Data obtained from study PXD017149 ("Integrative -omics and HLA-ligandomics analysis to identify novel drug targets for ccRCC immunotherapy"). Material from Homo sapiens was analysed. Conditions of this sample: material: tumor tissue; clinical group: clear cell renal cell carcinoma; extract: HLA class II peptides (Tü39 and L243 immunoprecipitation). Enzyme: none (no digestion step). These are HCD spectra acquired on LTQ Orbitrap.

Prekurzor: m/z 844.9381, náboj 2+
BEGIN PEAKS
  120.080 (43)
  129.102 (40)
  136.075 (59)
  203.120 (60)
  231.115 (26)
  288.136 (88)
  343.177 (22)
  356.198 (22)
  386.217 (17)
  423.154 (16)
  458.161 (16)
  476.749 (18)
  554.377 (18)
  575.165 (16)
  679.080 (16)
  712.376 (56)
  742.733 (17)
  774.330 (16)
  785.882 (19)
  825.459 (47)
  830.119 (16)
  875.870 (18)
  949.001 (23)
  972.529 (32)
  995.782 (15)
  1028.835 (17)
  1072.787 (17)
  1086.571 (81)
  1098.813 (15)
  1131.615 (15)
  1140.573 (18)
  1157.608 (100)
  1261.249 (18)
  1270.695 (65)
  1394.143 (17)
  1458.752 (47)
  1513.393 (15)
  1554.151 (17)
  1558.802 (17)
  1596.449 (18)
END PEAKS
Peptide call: MVGMLANFLGFRIYG 0.99
Modified residues: none | Chemical formula: C79H121N19O18S2 | Monoisotopic mass: 1687.8578 Da | Share of listed intensity explained: 60% | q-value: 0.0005 | Organism: Homo sapiens
Ion assignments: {"y6": 712.376, "y7 +L": 825.459, "y8 +F": 972.529, "y9 +N": 1086.571, "y10 +A": 1157.608, "y11 +L": 1270.695, "y13 +GM": 1458.752, "b2 +MV": 231.115, "b3 +G": 288.136, "y10-NH3": 1140.573, "a2": 203.120, "immonium F": 120.080, "immonium Y": 136.075}